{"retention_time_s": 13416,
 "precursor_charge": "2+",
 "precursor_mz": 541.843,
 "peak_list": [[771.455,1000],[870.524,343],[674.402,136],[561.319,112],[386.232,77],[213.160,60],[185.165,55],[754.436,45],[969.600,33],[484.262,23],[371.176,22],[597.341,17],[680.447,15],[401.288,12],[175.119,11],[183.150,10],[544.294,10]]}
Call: LVVPLC[Carbamidomethyl]LLR [0.99]
Modified residues: carbamidomethylation on C6
Chemical formula: C50H91N13O11S
Calculated mass: 1081.6682 Da
Intensity explained: 99%
Cleavages seen: 7 of 8
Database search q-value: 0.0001
Residues whose order the peaks leave open: none
What each peak is: 175.119: y1, 401.288: y3, 561.319: y4, 674.402: y5, 771.455: y6, 386.232: y6++, 870.524: y7, 969.600: y8, 213.160: b2, 544.294: y4-NH3, 754.436: y6-NH3, 185.165: a2, 371.176: internal PLC[Carbamidomethyl], 484.262: internal PLC[Carbamidomethyl]L, 597.341: internal PLC[Carbamidomethyl]LL

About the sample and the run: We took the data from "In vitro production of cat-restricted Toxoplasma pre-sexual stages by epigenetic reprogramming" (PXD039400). Species in the dataset: Homo sapiens and Toxoplasma gondii RH. Conditions of this sample: strain: RH AP2XII-1 mAID / AP2XI-2 mAID; material: infected human foreskin fibroblast cells; genotype: AP2XII-1 and AP2XI-2 conditional double knockdown (auxin-inducible degron); treatment: indole-3-acetic acid (AP2 depletion); time: 48 h; medium: DMEM with 10% fetal bovine serum. Protease used: trypsin. Data acquired on Q Exactive HF.